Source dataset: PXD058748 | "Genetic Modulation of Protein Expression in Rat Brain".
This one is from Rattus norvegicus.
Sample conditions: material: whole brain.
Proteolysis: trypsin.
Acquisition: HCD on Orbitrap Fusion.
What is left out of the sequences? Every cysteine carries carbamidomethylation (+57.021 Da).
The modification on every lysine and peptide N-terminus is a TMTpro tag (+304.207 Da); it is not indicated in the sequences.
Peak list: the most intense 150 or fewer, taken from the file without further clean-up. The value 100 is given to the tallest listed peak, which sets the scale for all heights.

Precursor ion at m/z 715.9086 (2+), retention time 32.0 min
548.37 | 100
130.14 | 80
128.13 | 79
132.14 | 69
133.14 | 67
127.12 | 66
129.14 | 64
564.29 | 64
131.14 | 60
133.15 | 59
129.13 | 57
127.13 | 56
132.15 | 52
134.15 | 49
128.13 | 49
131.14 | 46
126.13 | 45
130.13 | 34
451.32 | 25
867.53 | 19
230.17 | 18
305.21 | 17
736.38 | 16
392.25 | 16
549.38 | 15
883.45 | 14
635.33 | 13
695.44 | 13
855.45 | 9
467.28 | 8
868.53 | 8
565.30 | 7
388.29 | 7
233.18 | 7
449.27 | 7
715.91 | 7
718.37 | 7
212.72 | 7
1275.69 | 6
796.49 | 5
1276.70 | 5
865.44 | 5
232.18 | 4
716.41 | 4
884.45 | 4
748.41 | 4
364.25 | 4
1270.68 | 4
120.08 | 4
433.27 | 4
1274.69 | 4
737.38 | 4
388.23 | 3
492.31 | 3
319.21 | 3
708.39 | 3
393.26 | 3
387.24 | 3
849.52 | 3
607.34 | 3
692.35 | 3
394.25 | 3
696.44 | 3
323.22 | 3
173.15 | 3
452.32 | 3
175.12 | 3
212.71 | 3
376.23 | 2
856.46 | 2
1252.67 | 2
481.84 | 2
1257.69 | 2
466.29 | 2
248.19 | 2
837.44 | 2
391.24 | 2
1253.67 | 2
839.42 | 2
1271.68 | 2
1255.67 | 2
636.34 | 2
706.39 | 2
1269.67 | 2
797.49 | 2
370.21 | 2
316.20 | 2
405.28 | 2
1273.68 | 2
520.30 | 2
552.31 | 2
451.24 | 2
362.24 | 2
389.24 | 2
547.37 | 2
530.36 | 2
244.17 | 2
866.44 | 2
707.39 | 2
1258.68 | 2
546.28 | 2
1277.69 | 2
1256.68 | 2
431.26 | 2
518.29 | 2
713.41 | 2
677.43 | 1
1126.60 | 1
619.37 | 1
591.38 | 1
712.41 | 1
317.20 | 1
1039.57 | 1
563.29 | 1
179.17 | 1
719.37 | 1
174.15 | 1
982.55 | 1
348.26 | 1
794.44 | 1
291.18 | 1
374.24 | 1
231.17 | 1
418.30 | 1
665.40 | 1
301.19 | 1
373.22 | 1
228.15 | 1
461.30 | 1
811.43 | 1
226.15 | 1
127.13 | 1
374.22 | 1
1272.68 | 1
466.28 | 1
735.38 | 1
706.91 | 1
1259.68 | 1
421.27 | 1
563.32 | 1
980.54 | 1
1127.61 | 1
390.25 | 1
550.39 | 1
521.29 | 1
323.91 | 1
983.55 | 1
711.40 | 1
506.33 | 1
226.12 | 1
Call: SGDATFPK (confidence 99%)
Mods: only the fixed ones; Formula: C52[13C]14H105N11[15N]4O19; Calculated monoisotopic mass: 1429.8062 Da; Intensity explained: 86%; Neutral mass: 1429.803 Da; Order taken from the database: none
Ion assignments: 451.32 -> y1+ | 548.37 -> y2+ | 695.44 -> y3+ | 796.49 -> y4+ | 867.53 -> y5+ | 982.55 -> y6+ | 1039.57 -> y7+ | 392.25 -> b1+ | 449.27 -> b2+ | 564.29 -> b3+ | 635.33 -> b4+ | 736.38 -> b5+ | 883.45 -> b6+ | 530.36 -> y2-H2O+ | 677.43 -> y3-H2O+ | 849.52 -> y5-H2O+ | 431.26 -> b2-H2O+ | 546.28 -> b3-H2O+ | 718.37 -> b5-H2O+ | 865.44 -> b6-H2O+ | 364.25 -> a1+ | 421.27 -> a2+ | 607.34 -> a4+ | 708.39 -> a5+ | 855.45 -> a6+ | 706.91 -> precursor-H2O++ | 715.91 -> precursor++ | 120.08 -> immonium F | 305.21 -> cleaved tag | 126.13 -> reporter | 127.12 -> reporter | 127.13 -> reporter | 127.13 -> reporter | 128.13 -> reporter | 128.13 -> reporter | 129.13 -> reporter | 129.14 -> reporter | 130.13 -> reporter | 130.14 -> reporter | 131.14 -> reporter | 131.14 -> reporter | 132.14 -> reporter | 132.15 -> reporter | 133.14 -> reporter | 133.15 -> reporter | 134.15 -> reporter | 452.32 -> y1+ isotope | 549.38 -> y2+ isotope | 565.30 -> b3+ isotope | 636.34 -> b4+ isotope | 696.44 -> y3+ isotope | 716.41 -> precursor++ isotope | 719.37 -> b5-H2O+ isotope | 737.38 -> b5+ isotope | 797.49 -> y4+ isotope | 856.46 -> a6+ isotope | 866.44 -> b6-H2O+ isotope | 868.53 -> y5+ isotope | 884.45 -> b6+ isotope | 983.55 -> y6+ isotope